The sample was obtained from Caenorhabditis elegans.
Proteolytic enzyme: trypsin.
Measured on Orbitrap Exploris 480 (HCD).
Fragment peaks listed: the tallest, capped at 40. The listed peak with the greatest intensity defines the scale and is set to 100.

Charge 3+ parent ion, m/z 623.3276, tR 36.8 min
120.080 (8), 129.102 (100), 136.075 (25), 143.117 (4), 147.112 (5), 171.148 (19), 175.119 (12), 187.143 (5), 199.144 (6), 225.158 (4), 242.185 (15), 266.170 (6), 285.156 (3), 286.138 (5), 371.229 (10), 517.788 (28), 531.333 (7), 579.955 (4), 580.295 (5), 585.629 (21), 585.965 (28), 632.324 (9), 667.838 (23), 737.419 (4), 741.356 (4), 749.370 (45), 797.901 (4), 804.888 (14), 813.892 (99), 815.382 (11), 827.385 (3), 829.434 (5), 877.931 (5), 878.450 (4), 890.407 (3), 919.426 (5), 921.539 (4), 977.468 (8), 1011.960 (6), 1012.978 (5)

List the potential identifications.
LKEYANDAGFLDSIRR (confidence 0.99)

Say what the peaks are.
[(813.892, "y14++"), (749.370, "y13++"), (517.788, "y9++"), (585.965, "y15+++ iso1"), (136.075, "imm. Y"), (667.838, "y12++"), (585.629, "y15+++"), (242.185, "b2+"), (804.888, "y14-H2O++"), (175.119, "y1+"), (371.229, "b3+"), (632.324, "y11++"), (120.080, "imm. F"), (531.333, "y4+"), (266.170, "y4++"), (877.931, "y15++"), (225.158, "b2-NH3+")]